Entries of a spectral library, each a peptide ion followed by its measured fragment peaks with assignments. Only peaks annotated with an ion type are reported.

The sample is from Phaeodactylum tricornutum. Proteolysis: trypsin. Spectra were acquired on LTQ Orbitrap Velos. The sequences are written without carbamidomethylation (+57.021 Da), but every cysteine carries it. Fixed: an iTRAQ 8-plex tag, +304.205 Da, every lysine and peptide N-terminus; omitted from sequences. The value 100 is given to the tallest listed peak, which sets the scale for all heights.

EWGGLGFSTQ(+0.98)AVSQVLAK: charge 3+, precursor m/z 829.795
MZ=635.436, abundance=100, id=y3
MZ=522.353, abundance=79, id=y2
MZ=451.315, abundance=71, id=y1
MZ=904.478, abundance=60, id=b6
MZ=1051.548, abundance=48, id=b7
MZ=949.596, abundance=43, id=y6
MZ=734.506, abundance=40, id=y4
MZ=1439.700, abundance=39, id=b11
MZ=847.458, abundance=38, id=b5
MZ=434.253, abundance=25, id=b1
MZ=1368.664, abundance=24, id=b10
MZ=216.098, abundance=22, id=internal-SQ
MZ=1138.583, abundance=19, id=b8
MZ=734.376, abundance=16, id=b4
MZ=862.560, abundance=15, id=y5
MZ=620.330, abundance=14, id=b2
MZ=1538.759, abundance=13, id=b12
MZ=315.165, abundance=13, id=internal-VSQ
MZ=101.071, abundance=12, id=immonium Q
MZ=305.211, abundance=11, id=tag ion
MZ=1239.629, abundance=10, id=b9
MZ=102.055, abundance=9, id=immonium E
MZ=1120.565, abundance=7, id=b8-H2O
MZ=231.098, abundance=7, id=internal-TQ(+0.98)
MZ=1221.623, abundance=7, id=b9-H2O
MZ=389.166, abundance=7, id=internal-STQ(+0.98)A
MZ=845.544, abundance=6, id=y5-NH3
MZ=302.135, abundance=6, id=internal-TQ(+0.98)A
MZ=1607.798, abundance=5, id=b13-H2O
MZ=677.356, abundance=5, id=b3
MZ=1048.658, abundance=5, id=y7
Probability correct: 0.99

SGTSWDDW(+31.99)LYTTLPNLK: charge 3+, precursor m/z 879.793
MZ=775.495, abundance=100, id=y4
MZ=1271.544, abundance=43, id=b8
MZ=136.076, abundance=42, id=immonium Y
MZ=1384.630, abundance=32, id=b9
MZ=451.316, abundance=21, id=y1
MZ=388.251, abundance=15, id=y4++
MZ=564.396, abundance=12, id=y2
MZ=938.447, abundance=10, id=b6
MZ=1053.474, abundance=10, id=b7
MZ=823.423, abundance=9, id=b5
MZ=888.581, abundance=9, id=y5
MZ=212.102, abundance=8, id=internal-PN
MZ=1090.676, abundance=8, id=y7
MZ=678.441, abundance=8, id=y3
MZ=637.345, abundance=7, id=b4
MZ=305.212, abundance=7, id=tag ion
MZ=1547.681, abundance=7, id=b10
MZ=550.314, abundance=6, id=b3
MZ=989.630, abundance=6, id=y6
MZ=1356.638, abundance=6, id=a9
MZ=392.243, abundance=6, id=b1
MZ=449.131, abundance=5, id=internal-DDW(+31.99)
MZ=159.091, abundance=4, id=immonium W
MZ=334.101, abundance=3, id=internal-DW(+31.99)
MZ=247.108, abundance=3, id=internal-YT-H2O
MZ=265.118, abundance=3, id=internal-YT
MZ=325.188, abundance=3, id=internal-LPN
MZ=1731.779, abundance=2, id=b12-H2O
MZ=635.211, abundance=2, id=internal-WDDW(+31.99)
Probability correct: 0.90